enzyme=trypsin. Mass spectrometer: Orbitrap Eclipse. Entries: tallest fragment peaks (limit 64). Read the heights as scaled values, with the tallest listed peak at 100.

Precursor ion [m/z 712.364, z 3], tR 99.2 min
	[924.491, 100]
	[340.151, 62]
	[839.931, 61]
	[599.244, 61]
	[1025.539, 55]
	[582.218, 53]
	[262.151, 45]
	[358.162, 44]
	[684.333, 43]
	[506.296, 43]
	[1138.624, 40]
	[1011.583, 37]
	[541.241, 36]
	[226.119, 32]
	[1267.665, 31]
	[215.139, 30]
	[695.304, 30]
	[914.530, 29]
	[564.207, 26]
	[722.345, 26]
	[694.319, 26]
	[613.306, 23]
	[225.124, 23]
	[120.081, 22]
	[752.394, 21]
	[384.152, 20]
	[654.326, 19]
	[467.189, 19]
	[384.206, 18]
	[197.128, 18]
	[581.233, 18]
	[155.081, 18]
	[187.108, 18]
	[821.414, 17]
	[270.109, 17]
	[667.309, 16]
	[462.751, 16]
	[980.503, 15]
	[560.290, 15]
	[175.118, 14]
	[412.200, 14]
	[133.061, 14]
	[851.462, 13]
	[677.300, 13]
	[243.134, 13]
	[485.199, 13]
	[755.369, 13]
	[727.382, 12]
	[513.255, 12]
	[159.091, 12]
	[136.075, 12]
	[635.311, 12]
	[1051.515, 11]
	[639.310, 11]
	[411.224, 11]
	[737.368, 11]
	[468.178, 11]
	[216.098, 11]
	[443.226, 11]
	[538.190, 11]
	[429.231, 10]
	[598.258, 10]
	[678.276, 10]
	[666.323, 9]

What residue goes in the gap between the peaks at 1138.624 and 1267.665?
Gap 129.041: glutamate (E), residue mass 129.043.

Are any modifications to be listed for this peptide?
Negative.

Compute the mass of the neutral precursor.
Take the m/z, subtract 1.00728, multiply what remains by 3, and you get 2134.070 Da.

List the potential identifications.
- ELDVPGAWEITPTIHVDSR [0.99]

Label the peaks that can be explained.
| m/z | ion |
|---|---|
| 159.091 | immonium W |
| 175.118 | y1 |
| 215.139 | a2 |
| 225.124 | b2-H2O |
| 226.119 | int. PGA |
| 243.134 | b2 |
| 262.151 | y2 |
| 340.151 | b3-H2O |
| 358.162 | b3 |
| 412.200 | int. PGAW |
| 462.751 | y8 2+ |
| 541.241 | int. PGAWE |
| 613.306 | y5 |
| 654.326 | int. PGAWEI |
| 727.382 | y12 2+ |
| 821.414 | b15-H2O 2+ |
| 839.931 | y15 2+ |
| 924.491 | y8 |
| 1025.539 | y9 |
| 1138.624 | y10 |
| 1267.665 | y11 |